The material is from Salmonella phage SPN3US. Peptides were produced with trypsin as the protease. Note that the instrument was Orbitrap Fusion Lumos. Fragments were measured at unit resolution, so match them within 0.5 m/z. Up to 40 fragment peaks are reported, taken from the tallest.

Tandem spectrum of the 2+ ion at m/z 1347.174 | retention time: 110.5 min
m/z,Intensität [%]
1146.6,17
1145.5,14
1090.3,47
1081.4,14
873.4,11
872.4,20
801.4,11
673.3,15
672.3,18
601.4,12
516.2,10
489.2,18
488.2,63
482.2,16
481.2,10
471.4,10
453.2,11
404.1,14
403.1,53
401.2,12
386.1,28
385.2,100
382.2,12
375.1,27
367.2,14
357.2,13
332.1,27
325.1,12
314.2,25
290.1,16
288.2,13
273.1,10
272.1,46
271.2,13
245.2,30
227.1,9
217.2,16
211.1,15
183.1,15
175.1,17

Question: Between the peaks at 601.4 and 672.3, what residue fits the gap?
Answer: The separation is 70.9, consistent with alanine (A) at residue mass 71.0.

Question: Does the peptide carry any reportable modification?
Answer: Yes, modified as follows: carbamidomethylation on C11.

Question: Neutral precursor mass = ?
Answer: The m/z less the proton mass (1.00728), all multiplied by 2, is 2692.333 Da.

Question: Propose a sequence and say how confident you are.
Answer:
1) LMSAIPLNGVC[Carbamidomethyl]DNYSWAEAISLLR | very strong, 99%

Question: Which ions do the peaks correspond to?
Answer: 175.1 (y1); 288.2 (y2); 401.2 (y3); 488.2 (y4); 601.4 (y5); 672.3 (y6); 801.4 (y7); 872.4 (y8); 1145.5 (y10); 245.2 (b2); 332.1 (b3); 403.1 (b4); 516.2 (b5); 227.1 (b2-H2O); 314.2 (b3-H2O); 385.2 (b4-H2O); 217.2 (a2); 375.1 (a4); 386.1 (b4-H2O 13C); 404.1 (b4 13C); 489.2 (y4 13C); 873.4 (y8 13C)

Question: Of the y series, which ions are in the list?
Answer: y1, y2, y3, y4, y5, y6, y7, y8 and y10.

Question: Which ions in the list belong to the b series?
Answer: b2, b3, b4 and b5.

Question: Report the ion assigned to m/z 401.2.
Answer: You are looking at y3 at m/z 401.2, which corresponds to the last 3 residues (LLR), charge 1+.